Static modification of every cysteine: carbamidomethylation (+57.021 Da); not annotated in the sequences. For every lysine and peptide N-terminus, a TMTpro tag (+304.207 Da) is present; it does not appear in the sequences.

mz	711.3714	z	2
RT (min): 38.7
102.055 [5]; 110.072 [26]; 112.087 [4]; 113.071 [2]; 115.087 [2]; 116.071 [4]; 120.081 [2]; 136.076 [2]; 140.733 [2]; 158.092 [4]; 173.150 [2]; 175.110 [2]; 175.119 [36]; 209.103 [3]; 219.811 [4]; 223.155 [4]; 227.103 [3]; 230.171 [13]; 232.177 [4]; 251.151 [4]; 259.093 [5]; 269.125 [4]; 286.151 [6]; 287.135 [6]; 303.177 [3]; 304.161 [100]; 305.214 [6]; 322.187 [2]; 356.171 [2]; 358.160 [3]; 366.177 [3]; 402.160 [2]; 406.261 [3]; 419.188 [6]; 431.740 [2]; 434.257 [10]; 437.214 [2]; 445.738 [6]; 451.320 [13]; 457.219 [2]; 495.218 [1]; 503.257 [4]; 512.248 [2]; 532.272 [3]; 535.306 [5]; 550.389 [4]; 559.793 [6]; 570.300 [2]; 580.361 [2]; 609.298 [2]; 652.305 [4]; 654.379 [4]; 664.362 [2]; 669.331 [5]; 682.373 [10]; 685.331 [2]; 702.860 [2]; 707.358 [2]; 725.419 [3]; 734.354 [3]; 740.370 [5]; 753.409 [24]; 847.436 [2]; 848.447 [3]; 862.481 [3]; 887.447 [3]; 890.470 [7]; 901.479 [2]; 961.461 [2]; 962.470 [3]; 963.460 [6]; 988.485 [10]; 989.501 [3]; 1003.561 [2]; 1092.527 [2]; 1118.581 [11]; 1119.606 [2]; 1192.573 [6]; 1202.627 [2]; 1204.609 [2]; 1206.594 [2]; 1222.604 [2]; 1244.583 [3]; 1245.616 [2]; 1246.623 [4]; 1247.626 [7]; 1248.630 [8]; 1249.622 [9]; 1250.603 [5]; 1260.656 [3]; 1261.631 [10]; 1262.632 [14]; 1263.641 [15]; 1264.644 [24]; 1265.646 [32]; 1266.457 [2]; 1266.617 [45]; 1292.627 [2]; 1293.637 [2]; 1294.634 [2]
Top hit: ETFAHIDER [99%]
Calculated mass: 1420.7271 Da | Precursor mass error: +0.8 ppm | Intensity explained: 56% | Backbone bonds with an ion: 8 of 8 | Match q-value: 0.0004
Marked peaks: y1+ (175.119) | y2+ (304.161) | y3+ (419.188) | y4+ (532.272) | y5+ (669.331) | y6+ (740.370) | y8+ (988.485) | b1+ (434.257) | b2+ (535.306) | b3+ (682.373) | b4+ (753.409) | b5+ (890.470) | b5++ (445.738) | b6+ (1003.561) | b7+ (1118.581) | b7++ (559.793) | b8+ (1247.626) | y1-NH3+ (158.092) | y2-H2O+ (286.151) | y2-NH3+ (287.135) | y3-NH3+ (402.160) | y5-NH3+ (652.305) | b3-H2O+ (664.362) | a1+ (406.261) | a3+ (654.379) | a4+ (725.419) | parent-NH3++ (702.860) | AH internal (209.103) | HI-CO internal (223.155) | HI internal (251.151) | AHI internal (322.187) | FAH internal (356.171) | IDE internal (358.160) | HID internal (366.177) | AHID internal (437.214) | TFAH internal (457.219) | HIDE internal (495.218) | E immonium (102.055) | H immonium (110.072) | R-NH3 immonium (112.087) | F immonium (120.081) | cleaved tag (305.214) | b8+ isotope (1248.630) | b8+ 2nd isotope (1249.622)

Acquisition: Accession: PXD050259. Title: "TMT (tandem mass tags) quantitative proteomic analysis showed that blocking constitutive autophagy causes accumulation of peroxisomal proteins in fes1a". Species sampled: Arabidopsis thaliana. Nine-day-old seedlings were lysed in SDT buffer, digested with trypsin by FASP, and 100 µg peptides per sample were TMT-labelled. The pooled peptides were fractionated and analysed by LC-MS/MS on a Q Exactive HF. The sample: material: seedlings; medium: MS solid medium. Digestion protease: trypsin. Instrument and fragmentation method: Q Exactive HF, HCD.